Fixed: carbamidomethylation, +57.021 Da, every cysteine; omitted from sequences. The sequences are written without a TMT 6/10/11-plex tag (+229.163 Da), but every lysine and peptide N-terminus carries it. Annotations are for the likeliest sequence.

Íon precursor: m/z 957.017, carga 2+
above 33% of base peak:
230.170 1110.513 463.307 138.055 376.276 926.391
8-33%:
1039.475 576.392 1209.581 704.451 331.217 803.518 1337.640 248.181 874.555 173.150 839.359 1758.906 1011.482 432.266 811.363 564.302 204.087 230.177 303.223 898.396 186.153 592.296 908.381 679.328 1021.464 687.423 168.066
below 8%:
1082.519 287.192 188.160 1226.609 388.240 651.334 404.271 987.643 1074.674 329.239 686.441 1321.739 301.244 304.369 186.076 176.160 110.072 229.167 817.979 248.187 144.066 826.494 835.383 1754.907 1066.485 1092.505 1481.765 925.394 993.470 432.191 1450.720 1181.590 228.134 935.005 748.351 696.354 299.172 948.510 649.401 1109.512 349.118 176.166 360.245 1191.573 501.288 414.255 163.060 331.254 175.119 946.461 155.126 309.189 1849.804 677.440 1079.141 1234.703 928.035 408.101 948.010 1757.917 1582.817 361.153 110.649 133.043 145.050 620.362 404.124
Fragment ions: 133.043 Imm-C(cam) | 228.134 internal-VQ | 230.170 cleaved tag | 299.172 internal-AVQ | 303.223 a1 | 331.217 b1 | 349.118 internal-TCS | 361.153 internal-CSL | 376.276 y1 | 404.271 a2 | 408.101 internal-CSC | 414.255 b2-H2O | 432.191 internal-CSLA | 432.266 b2 | 463.307 y2 | 564.302 a3 | 576.392 y3 | 592.296 b3 | 651.334 a4 | 679.328 b4 | 686.441 y4-H2O | 687.423 y4-NH3 | 704.451 y4 | 803.518 y5 | 811.363 a5 | 839.359 b5 | 874.555 y6 | 898.396 a6 | 908.381 b6-H2O | 926.391 b6 | 948.010 precursor-H2O 2+ | 948.510 precursor-NH3 2+ | 987.643 y7 | 1011.482 a7 | 1021.464 b7-H2O | 1039.475 b7 | 1074.674 y8 | 1082.519 a8 | 1092.505 b8-H2O | 1110.513 b8 | 1181.590 a9 | 1191.573 b9-H2O | 1209.581 b9 | 1234.703 y9 | 1321.739 y10 | 1337.640 b10 | 1450.720 b11 | 1481.765 y11 | 1582.817 y12
Candidates, best first:
  TTCSCSLAVQLSK, 99%
Measured neutral mass: 1912.019 Da

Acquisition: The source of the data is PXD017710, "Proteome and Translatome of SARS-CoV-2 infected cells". Origin (species): Homo sapiens. Methanol/chloroform precipitation, urea lysis, LysC/trypsin digestion, C18 SepPak desalting, TMT labelling, pooling, high-pH reversed-phase fractionation (8 fractions); Q Exactive HF. Experimental condition: run type: fraction series; material: cells; fraction: 6. The proteins underwent trypsin digestion. Acquisition: HCD on Q Exactive HF.